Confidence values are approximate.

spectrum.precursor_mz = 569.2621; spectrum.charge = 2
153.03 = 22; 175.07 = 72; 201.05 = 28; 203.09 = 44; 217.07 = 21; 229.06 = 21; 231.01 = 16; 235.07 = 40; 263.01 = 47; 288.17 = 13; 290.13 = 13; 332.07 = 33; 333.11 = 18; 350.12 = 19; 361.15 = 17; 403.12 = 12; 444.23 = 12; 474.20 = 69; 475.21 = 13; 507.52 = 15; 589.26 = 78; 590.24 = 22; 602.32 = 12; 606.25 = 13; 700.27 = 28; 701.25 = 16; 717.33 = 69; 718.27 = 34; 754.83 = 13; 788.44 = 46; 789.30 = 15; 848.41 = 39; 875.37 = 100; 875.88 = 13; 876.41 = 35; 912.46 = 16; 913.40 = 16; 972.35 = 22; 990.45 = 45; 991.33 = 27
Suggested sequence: FDSAQDLADR
Confidence in the match: secure, 99%
PTMs: none
Chemical formula: C47H72N14O19
Mass error: -0.1 ppm
Matched intensity: 73%
Cleavages seen: 9 of 9
Source protein: Tetratricopeptide TPR_2 (Tery_0626, Q118K6)
Precursor neutral mass: 1136.510 Da
Stretches of unproven order: none
Annotated peaks: y1 at 175.07 | y2 at 290.13 | y3 at 361.15 | y4 at 474.20 | y5 at 589.26 | y6 at 717.33 | y7 at 788.44 | y8 at 875.37 | y9 at 990.45 | b2 at 263.01 | b3 at 350.12 | b8 at 848.41 | y6-NH3 at 700.27 | y9-H2O at 972.35 | b3-H2O at 332.07 | b4-H2O at 403.12 | a2 at 235.07 | y4 M+1 at 475.21 | y5 M+1 at 590.24 | y6-NH3 M+1 at 701.25 | y6 M+1 at 718.27 | y7 M+1 at 789.30 | y9 M+1 at 991.33

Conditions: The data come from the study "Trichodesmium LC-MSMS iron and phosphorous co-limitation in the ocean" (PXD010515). Sample from Trichodesmium erythraeum IMS101. Conditions of this sample: strain: IMS101. The proteins underwent trypsin digestion. The instrument in this experiment was Orbitrap Fusion. MS2 resolution: low (0.5 m/z tolerance).